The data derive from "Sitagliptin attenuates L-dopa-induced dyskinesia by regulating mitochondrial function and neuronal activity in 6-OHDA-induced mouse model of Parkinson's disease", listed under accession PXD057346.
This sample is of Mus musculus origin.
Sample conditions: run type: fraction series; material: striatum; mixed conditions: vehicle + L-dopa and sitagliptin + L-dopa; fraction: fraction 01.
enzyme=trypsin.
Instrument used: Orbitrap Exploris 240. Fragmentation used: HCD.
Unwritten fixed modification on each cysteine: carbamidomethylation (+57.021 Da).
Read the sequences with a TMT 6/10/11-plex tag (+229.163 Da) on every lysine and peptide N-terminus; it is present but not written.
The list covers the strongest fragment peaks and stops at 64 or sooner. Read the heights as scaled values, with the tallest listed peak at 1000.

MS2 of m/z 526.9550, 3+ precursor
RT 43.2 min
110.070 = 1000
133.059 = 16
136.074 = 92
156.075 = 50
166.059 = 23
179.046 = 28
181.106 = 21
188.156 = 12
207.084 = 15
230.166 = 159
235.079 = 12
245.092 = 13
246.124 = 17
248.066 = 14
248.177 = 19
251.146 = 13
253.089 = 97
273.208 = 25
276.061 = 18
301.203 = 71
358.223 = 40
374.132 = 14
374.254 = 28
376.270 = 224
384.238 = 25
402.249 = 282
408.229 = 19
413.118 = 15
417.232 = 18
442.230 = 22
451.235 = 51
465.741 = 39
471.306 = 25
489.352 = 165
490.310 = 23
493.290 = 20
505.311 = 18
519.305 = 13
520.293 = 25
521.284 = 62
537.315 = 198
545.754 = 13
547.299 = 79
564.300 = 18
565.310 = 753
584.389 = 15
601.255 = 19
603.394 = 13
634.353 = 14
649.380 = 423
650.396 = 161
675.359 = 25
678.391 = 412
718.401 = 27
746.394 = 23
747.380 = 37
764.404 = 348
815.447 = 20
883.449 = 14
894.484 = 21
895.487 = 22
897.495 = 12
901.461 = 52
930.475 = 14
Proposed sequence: ATYIHN(deam)CLK [99%]
Modified residues: deamidation on N6
Calculated mass: 1577.8641 Da
Precursor mass error: -13.3 ppm
Intensity explained: 87%
Bonds covered: 8 of 8
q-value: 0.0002
Assignments:
376.27	y1 +K
489.35	y2 +L
649.38	y3 +C
764.40	y4 +N(deam)
901.46	y5 +H
451.24	y5^2
301.20	b1 +A
402.25	b2 +T
565.31	b3 +Y
678.39	b4 +I
815.45	b5 +H
408.23	b5^2
930.48	b6 +N(deam)
465.74	b6^2
545.75	b7^2 +C
746.39	y4-H2O
747.38	y4-NH3
384.24	b2-H2O
547.30	b3-H2O
273.21	a1
374.25	a2
537.32	a3
650.40	a4
248.07	N(deam)C-CO internal
251.15	IH internal
253.09	HN(deam) internal
276.06	N(deam)C internal
413.12	HN(deam)C internal
110.07	immonium H
136.07	immonium Y
230.17	intact tag